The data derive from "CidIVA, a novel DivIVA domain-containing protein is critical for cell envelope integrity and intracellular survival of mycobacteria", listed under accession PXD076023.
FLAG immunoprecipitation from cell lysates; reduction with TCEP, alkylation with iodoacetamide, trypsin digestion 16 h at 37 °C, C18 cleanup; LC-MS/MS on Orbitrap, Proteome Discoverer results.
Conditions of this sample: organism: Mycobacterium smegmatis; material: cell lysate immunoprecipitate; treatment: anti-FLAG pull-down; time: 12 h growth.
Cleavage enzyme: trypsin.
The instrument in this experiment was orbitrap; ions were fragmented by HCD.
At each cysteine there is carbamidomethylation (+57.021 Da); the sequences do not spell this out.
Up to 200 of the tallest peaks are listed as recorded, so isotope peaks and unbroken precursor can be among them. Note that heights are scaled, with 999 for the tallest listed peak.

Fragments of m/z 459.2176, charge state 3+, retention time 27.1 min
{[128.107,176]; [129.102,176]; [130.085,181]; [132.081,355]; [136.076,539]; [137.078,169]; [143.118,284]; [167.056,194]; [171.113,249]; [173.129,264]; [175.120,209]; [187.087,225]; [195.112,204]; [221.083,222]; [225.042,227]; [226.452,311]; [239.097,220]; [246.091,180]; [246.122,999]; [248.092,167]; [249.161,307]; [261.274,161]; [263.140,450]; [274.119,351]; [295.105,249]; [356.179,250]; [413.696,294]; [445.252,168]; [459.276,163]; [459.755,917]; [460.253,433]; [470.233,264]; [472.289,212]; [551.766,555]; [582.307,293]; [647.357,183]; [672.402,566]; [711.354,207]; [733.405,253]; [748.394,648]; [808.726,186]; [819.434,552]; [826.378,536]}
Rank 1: SWYLDEHGVNR
Probability: 99%
Precursor error: -0.5 ppm | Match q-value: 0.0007 | Measured neutral mass: 1374.631 Da | Residues the ladder does not order: S1-W2, G8-N10
Matched peaks: 175.120 [y1], 445.252 [y4], 582.307 [y5], 711.354 [y6], 356.179 [y6^2], 826.378 [y7], 413.696 [y7^2], 470.233 [y8^2], 551.766 [y9^2], 274.119 [b2], 246.122 [a2], 136.076 [imm Y]